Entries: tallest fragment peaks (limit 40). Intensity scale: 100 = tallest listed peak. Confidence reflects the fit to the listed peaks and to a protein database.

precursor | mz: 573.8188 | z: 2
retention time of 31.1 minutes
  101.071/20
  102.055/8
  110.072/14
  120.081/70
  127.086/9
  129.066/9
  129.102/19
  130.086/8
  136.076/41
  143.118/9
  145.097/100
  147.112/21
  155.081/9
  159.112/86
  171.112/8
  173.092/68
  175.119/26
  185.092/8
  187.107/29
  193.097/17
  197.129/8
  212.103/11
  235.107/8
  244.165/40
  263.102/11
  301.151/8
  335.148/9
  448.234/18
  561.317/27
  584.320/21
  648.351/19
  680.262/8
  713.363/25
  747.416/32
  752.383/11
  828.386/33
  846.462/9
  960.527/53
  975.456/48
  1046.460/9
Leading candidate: SVGGVVTC[Carbamidomethyl]IVR [firm]
Precursor mass error: +0.3 ppm
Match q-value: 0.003
Precursor neutral mass: 1145.623 Da
Specificity: one end was not made by the enzyme
Order taken from the database: S1-V2, T7-V10
Peak assignments:
  101.071/20 (?)
  102.055/8 (?)
  110.072/14 (?)
  120.081/70 (?)
  127.086/9 (?)
  129.066/9 (?)
  129.102/19 (?)
  130.086/8 (?)
  136.076/41 (?)
  143.118/9 (?)
  145.097/100 (?)
  147.112/21 (?)
  155.081/9 (?)
  159.112/86 (a2)
  171.112/8 (?)
  173.092/68 (?)
  175.119/26 (y1)
  185.092/8 (?)
  187.107/29 (b2)
  193.097/17 (?)
  197.129/8 (?)
  212.103/11 (?)
  235.107/8 (?)
  244.165/40 (?)
  263.102/11 (?)
  301.151/8 (b4)
  335.148/9 (?)
  448.234/18 (?)
  561.317/27 (?)
  584.320/21 (?)
  648.351/19 (y5)
  680.262/8 (?)
  713.363/25 (?)
  747.416/32 (y6)
  752.383/11 (?)
  828.386/33 (?)
  846.462/9 (?)
  960.527/53 (y9)
  975.456/48 (?)
  1046.460/9 (?)

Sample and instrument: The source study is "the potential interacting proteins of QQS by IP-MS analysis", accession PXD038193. This sample is of Arabidopsis thaliana origin. Recorded for this sample: material: anthers; time: flower stage 12-15; genotype: QQS overexpression (35S:QQS-Flag); extract: anti-FLAG immunoprecipitation. Digestion was done with trypsin. Spectra were recorded on LTQ using HCD fragmentation.